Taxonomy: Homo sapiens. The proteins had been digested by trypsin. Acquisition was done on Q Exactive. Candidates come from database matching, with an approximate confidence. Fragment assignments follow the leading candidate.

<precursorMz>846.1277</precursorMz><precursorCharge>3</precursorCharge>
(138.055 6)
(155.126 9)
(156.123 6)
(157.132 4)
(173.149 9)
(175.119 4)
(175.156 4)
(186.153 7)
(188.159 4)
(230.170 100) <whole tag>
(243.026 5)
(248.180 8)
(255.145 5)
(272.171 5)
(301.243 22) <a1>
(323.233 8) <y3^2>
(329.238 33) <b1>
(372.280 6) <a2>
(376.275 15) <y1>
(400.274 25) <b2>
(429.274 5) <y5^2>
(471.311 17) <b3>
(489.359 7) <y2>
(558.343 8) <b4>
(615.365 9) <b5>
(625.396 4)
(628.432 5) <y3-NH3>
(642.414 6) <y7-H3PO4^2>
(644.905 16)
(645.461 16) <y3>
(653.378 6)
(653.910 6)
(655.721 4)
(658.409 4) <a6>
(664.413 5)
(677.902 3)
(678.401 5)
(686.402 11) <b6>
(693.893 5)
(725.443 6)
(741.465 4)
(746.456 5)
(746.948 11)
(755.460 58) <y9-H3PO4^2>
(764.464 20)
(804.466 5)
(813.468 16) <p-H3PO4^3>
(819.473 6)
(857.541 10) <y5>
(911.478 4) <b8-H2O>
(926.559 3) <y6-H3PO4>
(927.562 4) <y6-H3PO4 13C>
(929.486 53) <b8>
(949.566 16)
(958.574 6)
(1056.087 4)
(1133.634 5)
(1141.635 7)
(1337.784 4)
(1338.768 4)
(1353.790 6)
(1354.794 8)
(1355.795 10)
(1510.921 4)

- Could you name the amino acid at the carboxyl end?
  Lysine, K.

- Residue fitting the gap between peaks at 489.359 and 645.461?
  The spacing of 156.102 matches arginine (R), whose residue mass is 156.101.

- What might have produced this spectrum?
  (tmt)-VAASGAQDPEK(tmt)S(ph)PDRLK(tmt)
Conf.: high, 99%
Alternative assignments: none

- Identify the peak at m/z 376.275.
  m/z 376.275 is y1: the last residue (K), charge 1+.

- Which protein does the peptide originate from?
  Centrosome and spindle pole-associated protein 1 (CSPP1, Q1MSJ5), residues 448 to 464.

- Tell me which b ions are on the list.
  b1, b2, b3, b4, b5, b6 and b8.